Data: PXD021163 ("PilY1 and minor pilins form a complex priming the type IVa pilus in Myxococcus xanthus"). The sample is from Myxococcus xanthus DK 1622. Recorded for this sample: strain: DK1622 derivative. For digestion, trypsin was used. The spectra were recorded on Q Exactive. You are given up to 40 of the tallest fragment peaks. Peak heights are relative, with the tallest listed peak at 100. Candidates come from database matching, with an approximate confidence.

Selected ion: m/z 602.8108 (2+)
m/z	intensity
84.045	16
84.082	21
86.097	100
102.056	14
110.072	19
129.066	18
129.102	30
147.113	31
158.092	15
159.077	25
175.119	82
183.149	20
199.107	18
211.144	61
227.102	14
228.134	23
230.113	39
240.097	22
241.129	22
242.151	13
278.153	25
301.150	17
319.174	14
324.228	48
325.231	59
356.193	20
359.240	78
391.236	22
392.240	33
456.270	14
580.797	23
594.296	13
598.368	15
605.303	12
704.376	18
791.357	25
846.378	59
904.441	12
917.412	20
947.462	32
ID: TRNEVMDALR [0.99]
Molecular formula: C48H85N17O17S
Theoretical neutral mass: 1203.6030 Da
Matched intensity: 41%
Cleavages seen: 6 of 9
Organism: Myxococcus xanthus
Neutral mass: 1203.607 Da
Order not fixed by the main ion series: T1-R2, N3-E4, M6-D7
Assignments: 84.045 immonium E-H2O; 86.097 immonium L/I; 102.056 immonium E; 158.092 y(1)-NH3; 175.119 y(1); 241.129 b(2)-NH3; 359.240 y(3); 594.296 precursor-NH3(2+); 605.303 y(5); 704.376 y(6); 846.378 b(7); 917.412 b(8); 947.462 y(8)